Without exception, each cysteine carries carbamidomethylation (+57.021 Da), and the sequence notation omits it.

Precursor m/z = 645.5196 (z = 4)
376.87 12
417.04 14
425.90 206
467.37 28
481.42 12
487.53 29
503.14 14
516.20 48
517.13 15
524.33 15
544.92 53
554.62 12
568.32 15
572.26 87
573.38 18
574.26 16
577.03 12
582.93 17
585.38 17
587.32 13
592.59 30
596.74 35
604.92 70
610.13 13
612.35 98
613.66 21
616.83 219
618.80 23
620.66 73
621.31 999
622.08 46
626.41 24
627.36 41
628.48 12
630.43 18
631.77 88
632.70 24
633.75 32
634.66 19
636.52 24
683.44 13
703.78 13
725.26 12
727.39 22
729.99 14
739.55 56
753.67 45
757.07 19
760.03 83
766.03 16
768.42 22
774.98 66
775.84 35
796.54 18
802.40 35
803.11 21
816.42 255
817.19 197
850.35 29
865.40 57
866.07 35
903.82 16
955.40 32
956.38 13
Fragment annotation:
  425.90 y8 2+
  467.37 y9-H3PO4 2+
  572.26 y6
  573.38 y6 13C
  616.83 b11 2+
  621.31 prec-H3PO4 4+
  739.55 b14 2+
  760.03 b21 3+
  774.98 b15 2+
  816.42 b16-H3PO4 2+
  850.35 y8
  955.40 b18-H3PO4 2+
Best hit: HSHHHHSSSTPSSAAT[+79.9663]PT[+79.9663]PTAGAR
Posterior probability: 90%
Mods: phosphorylation on T16 and phosphorylation on T18; Chemical formula: C99H153N37O41P2; Calculated mass: 2578.0500 Da; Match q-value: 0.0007

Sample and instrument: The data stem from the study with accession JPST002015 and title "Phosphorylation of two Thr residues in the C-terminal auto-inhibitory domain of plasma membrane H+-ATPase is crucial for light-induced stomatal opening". The sample under study is from Arabidopsis thaliana. Experimental condition: material: guard cell protoplasts; extract: phosphopeptides (HAMMOC enrichment). Enzymatic digestion was performed using trypsin. Data were collected on LTQ Orbitrap. The fragment scans are low resolution (about ±0.5 m/z).